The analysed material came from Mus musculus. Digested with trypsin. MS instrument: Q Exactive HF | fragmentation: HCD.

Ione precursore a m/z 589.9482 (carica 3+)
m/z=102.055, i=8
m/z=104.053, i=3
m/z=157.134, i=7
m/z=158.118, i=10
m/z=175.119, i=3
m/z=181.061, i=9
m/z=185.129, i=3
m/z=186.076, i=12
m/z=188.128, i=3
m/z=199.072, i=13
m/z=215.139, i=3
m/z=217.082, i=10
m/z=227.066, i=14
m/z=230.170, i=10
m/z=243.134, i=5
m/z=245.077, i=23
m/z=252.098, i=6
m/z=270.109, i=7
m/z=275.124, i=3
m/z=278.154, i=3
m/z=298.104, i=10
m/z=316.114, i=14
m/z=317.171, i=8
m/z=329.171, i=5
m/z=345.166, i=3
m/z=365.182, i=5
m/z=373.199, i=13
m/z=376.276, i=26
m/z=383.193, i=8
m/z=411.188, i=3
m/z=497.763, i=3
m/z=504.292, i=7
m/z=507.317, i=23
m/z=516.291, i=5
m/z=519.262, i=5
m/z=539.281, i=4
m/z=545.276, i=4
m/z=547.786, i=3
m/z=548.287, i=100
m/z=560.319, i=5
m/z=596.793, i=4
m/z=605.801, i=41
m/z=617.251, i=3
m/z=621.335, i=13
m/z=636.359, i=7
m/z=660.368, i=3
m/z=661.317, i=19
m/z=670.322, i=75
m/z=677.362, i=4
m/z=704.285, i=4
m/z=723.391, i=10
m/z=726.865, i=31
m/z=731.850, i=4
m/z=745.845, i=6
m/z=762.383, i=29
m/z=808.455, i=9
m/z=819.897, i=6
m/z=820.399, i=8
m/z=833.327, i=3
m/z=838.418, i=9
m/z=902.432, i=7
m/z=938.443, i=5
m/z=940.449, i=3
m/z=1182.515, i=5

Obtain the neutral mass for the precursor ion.
1766.823 Da, where the mass equals 3 times (m/z − 1.00728).

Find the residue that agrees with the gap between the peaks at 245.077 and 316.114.
A gap of 71.037 fits alanine (A), residue mass 71.037.

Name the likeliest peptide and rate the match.
EDALEDTRDSEMK(+229.16) 99%

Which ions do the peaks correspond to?
102.055 (a1) | 104.053 (Imm-M) | 157.134 (int. AL-CO) | 185.129 (int. AL) | 215.139 (int. LE-CO) | 217.082 (a2) | 227.066 (b2-H2O) | 230.170 (cleaved tag) | 243.134 (int. LE) | 245.077 (b2) | 298.104 (b3-H2O) | 316.114 (b3) | 376.276 (y1) | 411.188 (b4-H2O) | 497.763 (y6++) | 507.317 (y2) | 539.281 (y7-H2O++) | 548.287 (y7++) | 596.793 (y8-H2O++) | 605.801 (y8++) | 636.359 (y3) | 661.317 (y9-H2O++) | 670.322 (y9++) | 723.391 (y4) | 726.865 (y10++) | 762.383 (y11++) | 819.897 (y12++) | 820.399 (y12++ isotope) | 838.418 (y5)

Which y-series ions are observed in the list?
y1, y2, y3, y4, y5, y6, y7, y8, y9, y10, y11 and y12.

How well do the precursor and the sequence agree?
The error is +1.8 ppm relative to the theoretical m/z of 589.9471.